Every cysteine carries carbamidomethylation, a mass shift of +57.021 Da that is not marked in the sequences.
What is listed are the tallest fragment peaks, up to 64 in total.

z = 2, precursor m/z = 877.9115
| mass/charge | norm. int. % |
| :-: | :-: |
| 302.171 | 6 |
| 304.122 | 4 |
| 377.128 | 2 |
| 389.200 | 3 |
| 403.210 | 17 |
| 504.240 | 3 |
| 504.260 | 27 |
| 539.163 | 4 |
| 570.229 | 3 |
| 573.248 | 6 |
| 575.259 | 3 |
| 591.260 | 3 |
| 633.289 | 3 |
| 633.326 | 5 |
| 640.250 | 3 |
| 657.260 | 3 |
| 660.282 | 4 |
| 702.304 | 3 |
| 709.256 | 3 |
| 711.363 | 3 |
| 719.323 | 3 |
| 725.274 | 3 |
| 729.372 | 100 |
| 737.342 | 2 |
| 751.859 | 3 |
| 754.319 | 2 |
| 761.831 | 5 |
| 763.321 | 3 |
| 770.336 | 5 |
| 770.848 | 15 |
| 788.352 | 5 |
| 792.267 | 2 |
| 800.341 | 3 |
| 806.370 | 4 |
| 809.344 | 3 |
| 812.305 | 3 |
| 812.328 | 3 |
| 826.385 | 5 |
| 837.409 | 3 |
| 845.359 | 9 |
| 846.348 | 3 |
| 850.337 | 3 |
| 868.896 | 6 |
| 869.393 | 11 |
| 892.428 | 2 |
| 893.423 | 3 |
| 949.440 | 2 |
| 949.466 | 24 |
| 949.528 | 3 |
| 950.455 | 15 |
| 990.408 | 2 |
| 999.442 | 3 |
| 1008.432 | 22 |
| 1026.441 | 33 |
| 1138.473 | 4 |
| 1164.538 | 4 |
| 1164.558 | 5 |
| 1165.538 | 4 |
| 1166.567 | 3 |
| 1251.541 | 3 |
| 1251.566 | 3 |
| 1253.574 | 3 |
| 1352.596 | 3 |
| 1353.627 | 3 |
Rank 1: TLSSDSSQGYPQTPMR
Certainty: 0.99
Elemental formula: C72H115N21O28S
Calculated monoisotopic mass: 1753.7941 Da
Intensity explained: 71%
Cleavages seen: 10 of 15
Observed mass: 1753.808 Da
Residues the ladder does not order: T1-L2, S7-Q8, P11-Q12, P14-R16
What each peak is:
ion	m/z
b3	302.171
SSDS internal	377.128
b4	389.200
y3	403.210
y4	504.260
b6-H2O	573.248
b6	591.260
b7-H2O	660.282
y6-H2O	711.363
y6	729.372
y14-H2O 2+	761.831
y14 2+	770.848
b8-H2O	788.352
b9-H2O	845.359
b9-NH3	846.348
prec-H2O 2+	868.896
prec-NH3 2+	869.393
y7	892.428
y8	949.466
b10-H2O	1008.432
b10	1026.441
y10	1164.538
y10 isotope	1165.538
b12	1251.541
y11	1251.566
b13	1352.596

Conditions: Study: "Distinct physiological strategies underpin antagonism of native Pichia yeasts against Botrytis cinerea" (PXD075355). Organisms in this study: Pichia kudriavzevii and Pichia kluyveri. Sample conditions: material: cells from culture; treatment: mono-culture. Protein cleavage by trypsin. MS used: timsTOF Pro.